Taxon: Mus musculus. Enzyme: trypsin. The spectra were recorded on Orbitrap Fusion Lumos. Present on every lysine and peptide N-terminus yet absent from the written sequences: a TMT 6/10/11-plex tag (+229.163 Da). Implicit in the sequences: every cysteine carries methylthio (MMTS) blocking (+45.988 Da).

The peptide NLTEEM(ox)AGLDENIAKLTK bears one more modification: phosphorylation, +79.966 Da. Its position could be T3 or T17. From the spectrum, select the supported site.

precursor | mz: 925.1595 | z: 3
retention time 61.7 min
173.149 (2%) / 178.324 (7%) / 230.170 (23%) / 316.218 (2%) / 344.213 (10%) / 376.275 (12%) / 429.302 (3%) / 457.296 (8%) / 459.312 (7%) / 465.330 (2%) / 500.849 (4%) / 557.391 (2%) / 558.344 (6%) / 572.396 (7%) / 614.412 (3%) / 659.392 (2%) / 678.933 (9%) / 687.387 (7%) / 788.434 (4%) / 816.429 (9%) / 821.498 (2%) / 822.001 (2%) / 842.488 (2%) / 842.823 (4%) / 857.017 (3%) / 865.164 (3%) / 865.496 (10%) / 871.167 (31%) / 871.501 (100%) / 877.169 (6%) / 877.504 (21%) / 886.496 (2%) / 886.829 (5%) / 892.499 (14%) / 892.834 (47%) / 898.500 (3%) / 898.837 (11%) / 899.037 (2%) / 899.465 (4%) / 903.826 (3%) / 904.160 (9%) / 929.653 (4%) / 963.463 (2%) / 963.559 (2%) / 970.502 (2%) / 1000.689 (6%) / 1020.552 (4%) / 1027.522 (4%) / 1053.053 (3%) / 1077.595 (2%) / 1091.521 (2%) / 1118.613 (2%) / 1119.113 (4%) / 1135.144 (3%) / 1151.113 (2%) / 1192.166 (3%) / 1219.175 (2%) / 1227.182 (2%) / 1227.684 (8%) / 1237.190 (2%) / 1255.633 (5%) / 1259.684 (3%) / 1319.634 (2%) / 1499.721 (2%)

Modification at T17 explains b3 at 558.344, b4 at 687.387 and b5 at 816.429; modification at T3 does not. NLTEEM(ox)AGLDENIAKLT(ph)K, modified at T17.

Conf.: 99%
Ions assigned: 376.275 is y1, 344.213 is b1, 457.296 is b2, 558.344 is b3, 687.387 is b4, 816.429 is b5, 963.463 is b6, 1091.521 is b8, 1319.634 is b10, 459.312 is y2-H3PO4, 572.396 is y3-H3PO4, 929.653 is y4-H3PO4, 465.330 is y4-H3PO4^2+, 1000.689 is y5-H3PO4, 500.849 is y5-H3PO4^2+, 557.391 is y6-H3PO4^2+, 614.412 is y7-H3PO4^2+, 678.933 is y8-H3PO4^2+, 821.498 is y11-H3PO4^2+, 857.017 is y12-H3PO4^2+, 899.465 is b6-CH4SO, 970.502 is b7-CH4SO, 1027.522 is b8-CH4SO, 1255.633 is b10-CH4SO, 316.218 is a1, 429.302 is a2, 659.392 is a4, 788.434 is a5, 892.499 is precursor-H3PO4^3+, 903.826 is precursor-CH4SO^3+, 230.170 is whole tag, 822.001 is y11-H3PO4^2+ isotope, 904.160 is precursor-CH4SO^3+ isotope